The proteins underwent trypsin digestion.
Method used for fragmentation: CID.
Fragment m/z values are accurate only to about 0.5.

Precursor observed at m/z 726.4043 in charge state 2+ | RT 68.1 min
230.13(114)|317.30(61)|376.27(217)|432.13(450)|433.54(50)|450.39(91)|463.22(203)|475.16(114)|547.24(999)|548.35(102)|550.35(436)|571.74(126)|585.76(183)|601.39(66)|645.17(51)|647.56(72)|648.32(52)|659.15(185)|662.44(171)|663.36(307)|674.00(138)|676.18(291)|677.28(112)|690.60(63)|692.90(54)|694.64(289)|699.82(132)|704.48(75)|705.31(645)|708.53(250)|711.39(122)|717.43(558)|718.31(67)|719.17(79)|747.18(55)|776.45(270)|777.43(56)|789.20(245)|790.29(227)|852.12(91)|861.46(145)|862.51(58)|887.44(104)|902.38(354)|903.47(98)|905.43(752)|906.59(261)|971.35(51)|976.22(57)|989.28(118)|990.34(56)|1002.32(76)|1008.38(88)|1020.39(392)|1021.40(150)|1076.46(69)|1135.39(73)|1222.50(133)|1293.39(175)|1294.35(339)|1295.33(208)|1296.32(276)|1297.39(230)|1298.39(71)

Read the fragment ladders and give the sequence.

Neutral mass 1450.794 Da (precursor m/z 726.4043, 2+).

y ladder from the C-terminus, baseline water + proton = 19.018:
y1 376.27: +357.25 = K(+229.16)
y2 463.22: +86.95 = S
y3 550.35: +87.13 = S
y4 663.36: +113.01 = L/I
y5 776.45: +113.09 = L/I
y6 905.43: +128.98 = E
y7 1020.39: +114.96 = D
y8 1135.39: +115.00 = D
The gap from the last y ion to the whole peptide (MH+) is 316.41, which corresponds to S with the terminal +229.16

b ions read from the N-terminal end; the starting point is a proton (1.007):
b1 317.30: +316.29 = S with the terminal +229.16
b2 432.13: +114.83 = D
b3 547.24: +115.11 = D
b4 676.18: +128.94 = E
b5 789.20: +113.02 = L/I
b6 902.38: +113.18 = L/I
b7 989.28: +86.90 = S
b8 1076.46: +87.18 = S
Final b -> MH+ less water: 357.33 = K(+229.16)

The sequence assigned to this spectrum is [TMT6plex]-SDDELLSSK[TMT6plex], and its computed mass is 1450.792 Da. The steps do not tell L from I, so the letters chosen there are not shown by the ladders.

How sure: high
What each peak is:
317.30,b1
376.27,y1
432.13,b2
463.22,y2
547.24,b3
548.35,b3 M+1
550.35,y3
663.36,y4
676.18,b4
677.28,b4 M+1
717.43,precursor-H2O 2+
776.45,y5
777.43,y5 M+1
789.20,b5
887.44,y6-H2O
902.38,b6
903.47,b6 M+1
905.43,y6
906.59,y6 M+1
971.35,b7-H2O
989.28,b7
990.34,b7 M+1
1020.39,y7
1021.40,y7 M+1
1076.46,b8
1135.39,y8